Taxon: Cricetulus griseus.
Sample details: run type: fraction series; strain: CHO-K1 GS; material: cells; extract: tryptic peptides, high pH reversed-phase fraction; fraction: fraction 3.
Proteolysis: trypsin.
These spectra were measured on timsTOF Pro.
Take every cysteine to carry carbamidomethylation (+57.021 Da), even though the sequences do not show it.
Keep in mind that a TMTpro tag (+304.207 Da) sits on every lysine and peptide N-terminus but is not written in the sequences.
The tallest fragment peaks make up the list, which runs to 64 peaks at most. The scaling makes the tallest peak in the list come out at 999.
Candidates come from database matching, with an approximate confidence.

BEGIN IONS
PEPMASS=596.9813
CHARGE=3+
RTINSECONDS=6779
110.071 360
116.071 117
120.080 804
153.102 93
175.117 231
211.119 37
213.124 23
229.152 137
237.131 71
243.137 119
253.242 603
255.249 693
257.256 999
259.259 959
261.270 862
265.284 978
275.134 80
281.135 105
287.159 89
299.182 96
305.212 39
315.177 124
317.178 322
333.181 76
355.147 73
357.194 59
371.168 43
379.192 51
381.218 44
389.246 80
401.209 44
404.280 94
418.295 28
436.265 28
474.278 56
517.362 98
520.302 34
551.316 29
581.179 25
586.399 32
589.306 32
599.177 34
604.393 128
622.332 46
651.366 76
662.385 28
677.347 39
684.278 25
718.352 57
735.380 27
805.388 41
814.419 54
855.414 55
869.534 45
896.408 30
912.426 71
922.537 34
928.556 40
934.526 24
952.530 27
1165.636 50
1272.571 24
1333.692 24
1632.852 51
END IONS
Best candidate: VLSLCGHEDWIR (90%)
Chemical formula: C73[13C]7H126N20[15N]2O22S
Precursor mass error: -5.2 ppm
Backbone bonds with an ion: 9 of 11
Species: Cricetulus griseus
Measured neutral mass: 1787.922 Da
Ion assignments:
175.117  y_1
474.278  y_3
589.306  y_4
718.352  y_5
855.414  y_6
912.426  y_7
1272.571  y_10
404.280  b_1
517.362  b_2
604.393  b_3
934.526  b_6
110.071  imm(H)
305.212  intact tag